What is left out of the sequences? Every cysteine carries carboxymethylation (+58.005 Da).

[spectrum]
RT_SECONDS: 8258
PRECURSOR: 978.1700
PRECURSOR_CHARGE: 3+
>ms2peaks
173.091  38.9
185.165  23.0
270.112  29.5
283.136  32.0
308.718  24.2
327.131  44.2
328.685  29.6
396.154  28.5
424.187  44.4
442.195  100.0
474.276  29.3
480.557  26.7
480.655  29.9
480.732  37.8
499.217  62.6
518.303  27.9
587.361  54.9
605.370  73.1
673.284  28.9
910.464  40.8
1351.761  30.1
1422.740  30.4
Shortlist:
* FSAVLVEPPPLSLPGAGLSAQDLSSGPGDGP: 60%
* something else: 40%
Neutral mass: 2931.488 Da
Interpreted peaks:
* 173.091 = y2
* 270.112 = y3-H2O
* 327.131 = y4-H2O
* 424.187 = y5-H2O
* 442.195 = y5
* 499.217 = y6
* 518.303 = b5
* 605.370 = internal-PPPLSL
* 673.284 = y8

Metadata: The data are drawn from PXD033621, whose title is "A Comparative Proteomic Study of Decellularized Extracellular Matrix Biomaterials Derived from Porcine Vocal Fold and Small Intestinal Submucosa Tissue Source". Origin (species): Sus scrofa. Sample conditions: material: vocal fold; treatment: decellularized. Proteins were subjected to digestion with trypsin. For these measurements the instrument was Orbitrap Fusion.